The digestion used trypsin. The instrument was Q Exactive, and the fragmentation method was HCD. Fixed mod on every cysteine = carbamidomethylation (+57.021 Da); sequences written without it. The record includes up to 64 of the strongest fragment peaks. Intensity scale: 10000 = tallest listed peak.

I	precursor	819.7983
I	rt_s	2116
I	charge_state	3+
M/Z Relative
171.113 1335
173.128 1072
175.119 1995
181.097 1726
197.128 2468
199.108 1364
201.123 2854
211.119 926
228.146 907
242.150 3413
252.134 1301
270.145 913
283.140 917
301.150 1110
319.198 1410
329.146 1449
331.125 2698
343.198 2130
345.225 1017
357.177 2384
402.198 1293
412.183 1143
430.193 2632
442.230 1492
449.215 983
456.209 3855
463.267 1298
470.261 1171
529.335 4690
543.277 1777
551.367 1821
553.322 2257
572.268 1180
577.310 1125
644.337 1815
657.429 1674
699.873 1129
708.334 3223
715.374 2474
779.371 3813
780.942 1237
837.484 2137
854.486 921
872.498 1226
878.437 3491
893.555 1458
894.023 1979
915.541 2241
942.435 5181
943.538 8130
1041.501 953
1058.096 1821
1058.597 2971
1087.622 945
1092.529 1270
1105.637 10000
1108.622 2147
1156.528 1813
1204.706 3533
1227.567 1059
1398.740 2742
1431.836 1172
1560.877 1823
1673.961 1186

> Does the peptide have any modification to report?
No, nothing to report.

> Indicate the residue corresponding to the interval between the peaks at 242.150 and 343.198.
The gap is 101.048, which matches threonine (T), residue mass 101.048.

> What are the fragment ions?
201.12: y2-NH3, 242.15: b3, 319.20: y3, 329.15: int(GGDV), 331.13: int(TGGD), 343.20: b4, 357.18: int(IEN), 449.22: int(VPDH), 470.26: int(IIEN), 529.34: y5, 553.32: y10++, 572.27: b7, 577.31: int(PDHVK), 657.43: y6, 780.94: y14++, 837.48: y15++, 893.56: y8, 894.02: y16++, 1058.10: y20++, 1058.60: y20++ iso1, 1087.62: y10-H2O, 1105.64: y10, 1108.62: y21++, 1204.71: y11, 1431.84: y13, 1560.88: y14, 1673.96: y15

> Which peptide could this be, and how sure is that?
AAVTGGDVIIENIVPDHVKPITAK
Conf.: 99%
Other possibilities: nothing close

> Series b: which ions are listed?
b3, b4 and b7.

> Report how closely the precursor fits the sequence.
Theoretical m/z = 819.7952, thus error = +3.7 ppm.

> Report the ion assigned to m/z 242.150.
m/z 242.150 is assigned as b3, that is, the first 3 residues (AAV), charge 1+.

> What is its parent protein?
UDP-N-acetylglucosamine 1-carboxyvinyltransferase (murA, A3DIN6, Acetivibrio thermocellus), residues 245 to 268.